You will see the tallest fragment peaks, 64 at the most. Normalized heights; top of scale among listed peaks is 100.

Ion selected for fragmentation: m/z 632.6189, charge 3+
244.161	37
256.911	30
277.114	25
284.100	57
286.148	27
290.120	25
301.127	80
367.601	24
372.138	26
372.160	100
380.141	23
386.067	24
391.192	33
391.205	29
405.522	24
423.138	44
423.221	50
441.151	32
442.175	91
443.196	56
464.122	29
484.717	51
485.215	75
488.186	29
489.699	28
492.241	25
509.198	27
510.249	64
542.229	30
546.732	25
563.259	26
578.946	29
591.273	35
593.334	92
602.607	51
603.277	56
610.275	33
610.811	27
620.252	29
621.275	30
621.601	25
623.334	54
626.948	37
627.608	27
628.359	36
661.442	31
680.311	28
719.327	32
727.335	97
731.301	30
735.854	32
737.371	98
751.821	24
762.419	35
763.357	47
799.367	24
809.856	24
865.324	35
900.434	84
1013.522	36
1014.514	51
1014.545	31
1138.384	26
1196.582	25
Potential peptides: {"YHAAPC(+57.02)NS(-18.01)IYNISFEK": "85%"}
Modified residues: carbamidomethylation on C6 and dehydration on S8
Formula: C86H122N22O25S
Calculated monoisotopic mass: 1894.8672 Da
Explained intensity: 38%
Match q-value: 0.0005
Observed mass: 1894.835 Da
Order taken from the database: Y1-H2, P5-C6, N7-S8, F14-K16
Peak assignments: y3 at 423.221; y4 at 510.249; y5 at 623.334; y6 at 737.371; y7 at 900.434; y8 at 1013.522; y10 at 1196.582; y12^2 at 727.335; b2 at 301.127; b3 at 372.160; b4 at 443.196; b8^2 at 442.175; y4-H2O at 492.241; b8-H2O at 865.324; prec-NH3^3 at 626.948; int IYN at 391.192; int PC(+57.02)NS(-18.01) at 441.151

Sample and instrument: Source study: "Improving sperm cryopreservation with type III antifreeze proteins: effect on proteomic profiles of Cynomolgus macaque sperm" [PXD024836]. Sample conditions: organism: Macaca fascicularis; material: sperm. Digestion protease: trypsin. Spectra from timsTOF Pro.